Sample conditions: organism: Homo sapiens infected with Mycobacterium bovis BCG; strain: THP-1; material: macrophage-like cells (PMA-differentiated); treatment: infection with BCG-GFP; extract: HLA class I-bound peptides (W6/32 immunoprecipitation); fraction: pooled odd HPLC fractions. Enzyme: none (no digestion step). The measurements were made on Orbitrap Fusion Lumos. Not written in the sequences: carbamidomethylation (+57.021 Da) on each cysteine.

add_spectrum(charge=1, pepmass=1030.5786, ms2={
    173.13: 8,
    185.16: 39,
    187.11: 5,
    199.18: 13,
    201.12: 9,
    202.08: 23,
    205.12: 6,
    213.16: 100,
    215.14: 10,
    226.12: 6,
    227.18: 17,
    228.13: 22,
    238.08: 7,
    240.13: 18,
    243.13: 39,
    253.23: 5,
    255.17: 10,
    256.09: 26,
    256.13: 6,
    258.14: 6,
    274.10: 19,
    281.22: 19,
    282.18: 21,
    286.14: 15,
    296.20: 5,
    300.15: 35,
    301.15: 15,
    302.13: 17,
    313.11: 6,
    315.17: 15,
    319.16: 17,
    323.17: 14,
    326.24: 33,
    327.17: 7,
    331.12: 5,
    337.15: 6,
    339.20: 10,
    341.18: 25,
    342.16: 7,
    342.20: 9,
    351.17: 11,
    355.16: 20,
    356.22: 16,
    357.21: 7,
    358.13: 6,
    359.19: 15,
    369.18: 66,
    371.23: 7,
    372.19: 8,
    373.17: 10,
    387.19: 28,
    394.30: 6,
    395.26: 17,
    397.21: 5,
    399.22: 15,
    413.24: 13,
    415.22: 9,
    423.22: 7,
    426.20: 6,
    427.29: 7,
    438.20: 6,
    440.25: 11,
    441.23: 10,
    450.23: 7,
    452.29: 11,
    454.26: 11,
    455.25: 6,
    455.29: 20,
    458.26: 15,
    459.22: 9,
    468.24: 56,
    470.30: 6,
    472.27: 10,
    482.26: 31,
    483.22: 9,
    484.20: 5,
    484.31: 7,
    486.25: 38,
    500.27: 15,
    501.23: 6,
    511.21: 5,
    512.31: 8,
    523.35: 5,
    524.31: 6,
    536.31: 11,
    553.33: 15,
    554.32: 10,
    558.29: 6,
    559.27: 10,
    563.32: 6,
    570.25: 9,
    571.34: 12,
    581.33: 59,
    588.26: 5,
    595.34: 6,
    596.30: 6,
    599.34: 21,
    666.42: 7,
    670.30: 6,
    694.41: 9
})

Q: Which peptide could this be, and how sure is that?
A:
- VLIEGSINSV - 99%

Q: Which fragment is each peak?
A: 213.16 b2+ | 581.33 b6-H2O+ | 185.16 a2+ | 300.15 IEG internal | 326.24 b3+ | 387.19 IEGS internal | 256.09 EGS-H2O internal | 599.34 b6+ | 455.29 b4+ | 274.10 EGS internal | 240.13 GSI-H2O internal | 319.16 y3+ | 356.22 LIE internal | 301.15 y3-H2O+ | 315.17 SIN internal | 413.24 LIEG internal | 571.34 a6+ | 559.27 y6-NH3+ | 694.41 b7-H2O+ | 512.31 b5+ | 372.19 GSIN internal | 427.29 a4+ | 484.31 a5+ | 558.29 y6-H2O+ | 258.14 GSI internal | 205.12 y2+ | 187.11 y2-H2O+

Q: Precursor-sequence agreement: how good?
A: The expected m/z is 1030.5779, making the error +0.7 ppm.

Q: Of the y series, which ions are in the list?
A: y2 and y3.